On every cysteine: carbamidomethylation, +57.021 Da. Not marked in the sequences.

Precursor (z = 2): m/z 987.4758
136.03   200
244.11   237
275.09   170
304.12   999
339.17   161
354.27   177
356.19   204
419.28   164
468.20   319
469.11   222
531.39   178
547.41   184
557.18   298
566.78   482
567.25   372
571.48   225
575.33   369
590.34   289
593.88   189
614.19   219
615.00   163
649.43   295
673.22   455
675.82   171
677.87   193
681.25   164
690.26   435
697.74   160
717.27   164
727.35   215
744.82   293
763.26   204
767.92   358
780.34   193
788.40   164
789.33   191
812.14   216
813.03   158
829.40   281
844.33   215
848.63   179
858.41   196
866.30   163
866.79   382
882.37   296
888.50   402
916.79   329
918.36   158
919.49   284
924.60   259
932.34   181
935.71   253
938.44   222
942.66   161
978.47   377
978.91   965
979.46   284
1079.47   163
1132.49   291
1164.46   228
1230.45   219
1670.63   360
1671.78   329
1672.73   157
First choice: ELNEAGIDTILDDRDER
Est. probability: 0.99
Theoretical neutral mass: 1972.9338 Da | Mass error: +1.7 ppm | Intensity explained: 39% | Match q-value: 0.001 | Protein match: Proline--tRNA ligase (proS, Q116D3) | Residues: 526-542 | Organism: Trichodesmium erythraeum | Measured neutral mass: 1972.937 Da
Interpreted peaks: 304.12 [y2] | 419.28 [y3] | 575.33 [y4] | 690.26 [y5] | 918.36 [y7] | 1132.49 [y9] | 566.78 [y9^2] | 681.25 [y11^2] | 744.82 [y13^2] | 866.79 [y15^2] | 557.18 [b5] | 614.19 [b6] | 727.35 [b7] | 1670.63 [b15] | 673.22 [y5-17] | 1230.45 [y10-17] | 339.17 [b3-18] | 468.20 [b4-18] | 978.47 [p-18^2] | 1671.78 [b15 iso1]

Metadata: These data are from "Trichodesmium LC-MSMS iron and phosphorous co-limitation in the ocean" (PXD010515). Species: Trichodesmium erythraeum IMS101. Recorded for this sample: strain: IMS101. Peptides were generated by digestion with trypsin. Spectra were acquired on Orbitrap Fusion. Expect fragment mass errors of up to 0.5 m/z.